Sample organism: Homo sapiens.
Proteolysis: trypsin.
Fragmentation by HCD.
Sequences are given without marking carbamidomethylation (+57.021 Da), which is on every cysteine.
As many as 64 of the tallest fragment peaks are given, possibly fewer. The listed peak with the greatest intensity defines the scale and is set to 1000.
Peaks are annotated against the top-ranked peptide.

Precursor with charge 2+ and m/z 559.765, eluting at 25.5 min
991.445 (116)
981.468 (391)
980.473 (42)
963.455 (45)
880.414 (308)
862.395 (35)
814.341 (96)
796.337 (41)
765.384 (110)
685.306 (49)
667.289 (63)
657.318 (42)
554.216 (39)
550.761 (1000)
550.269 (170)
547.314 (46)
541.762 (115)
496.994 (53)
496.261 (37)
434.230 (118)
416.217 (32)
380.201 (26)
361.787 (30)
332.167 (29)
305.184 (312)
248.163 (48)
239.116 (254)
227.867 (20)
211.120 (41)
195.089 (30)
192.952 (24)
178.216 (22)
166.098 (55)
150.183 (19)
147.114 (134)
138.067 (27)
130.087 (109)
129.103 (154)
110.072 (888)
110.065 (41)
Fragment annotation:
y1: 147.114
y2: 248.163
y3: 305.184
y4: 434.230
y5: 547.314
y7: 765.384
y8: 880.414
y9: 981.468
b2: 239.116
b6: 685.306
b7: 814.341
y1-H2O: 129.103
y1-NH3: 130.087
y4-H2O: 416.217
y8-H2O: 862.395
y9-H2O: 963.455
b5-H2O: 554.216
b6-H2O: 667.289
b7-H2O: 796.337
a2: 211.120
prec-H2O++: 550.761
int SML: 332.167
immonium H: 110.072
First choice: HTN[+0.9840]SMLEGTK (prob. 99%)
Mods: deamidation on N3; Theoretical neutral mass: 1117.5074 Da; Explained intensity: 83%; Protein match: Tyrosine-protein phosphatase non-receptor type 14 (PTPN14, Q15678); Residues: 1102-1111; Species: Homo sapiens; Precursor neutral mass: 1117.515 Da; Order not fixed by the main ion series: S4-M5